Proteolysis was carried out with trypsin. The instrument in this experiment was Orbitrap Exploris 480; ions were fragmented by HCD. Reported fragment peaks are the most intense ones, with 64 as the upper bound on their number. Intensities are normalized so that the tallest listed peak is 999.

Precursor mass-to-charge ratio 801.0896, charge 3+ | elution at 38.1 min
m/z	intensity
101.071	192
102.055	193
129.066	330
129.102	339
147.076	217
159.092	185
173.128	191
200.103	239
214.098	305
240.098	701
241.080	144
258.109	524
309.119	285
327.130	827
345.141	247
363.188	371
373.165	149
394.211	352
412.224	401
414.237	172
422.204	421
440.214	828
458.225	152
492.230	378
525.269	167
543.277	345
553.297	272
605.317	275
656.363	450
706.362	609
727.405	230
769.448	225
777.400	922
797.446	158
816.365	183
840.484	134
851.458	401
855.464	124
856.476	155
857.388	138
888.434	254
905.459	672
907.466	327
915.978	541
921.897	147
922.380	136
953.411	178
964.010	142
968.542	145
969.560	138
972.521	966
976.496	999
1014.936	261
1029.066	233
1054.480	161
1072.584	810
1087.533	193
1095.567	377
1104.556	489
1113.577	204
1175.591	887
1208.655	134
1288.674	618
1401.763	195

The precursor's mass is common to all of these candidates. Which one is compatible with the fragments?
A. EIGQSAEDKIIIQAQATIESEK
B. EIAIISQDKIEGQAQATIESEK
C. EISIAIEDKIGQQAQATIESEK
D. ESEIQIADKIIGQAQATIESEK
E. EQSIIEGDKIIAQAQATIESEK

E (EQSIIEGDKIIAQAQATIESEK).

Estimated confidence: 0.99
Annotation: 101.071 Q immonium | 102.055 a1 | 129.102 y1-H2O | 200.103 int. AQ | 240.098 b2-H2O | 241.080 b2-NH3 | 258.109 b2 | 327.130 b3-H2O | 345.141 b3 | 363.188 y3 | 414.237 int. GDKI | 440.214 b4-H2O | 458.225 b4 | 492.230 y4 | 553.297 b5-H2O | 605.317 y5 | 706.362 y6 | 777.400 y7 | 851.458 y16²⁺ | 888.434 y8-NH3 | 905.459 y8 | 907.466 y17-NH3²⁺ | 915.978 y17²⁺ | 964.010 y18-NH3²⁺ | 972.521 y18²⁺ | 976.496 y9 | 1029.066 y19²⁺ | 1072.584 y20²⁺ | 1087.533 y10-NH3 | 1095.567 b10-H2O | 1104.556 y10 | 1113.577 b10 | 1175.591 y11 | 1208.655 b11-H2O | 1288.674 y12 | 1401.763 y13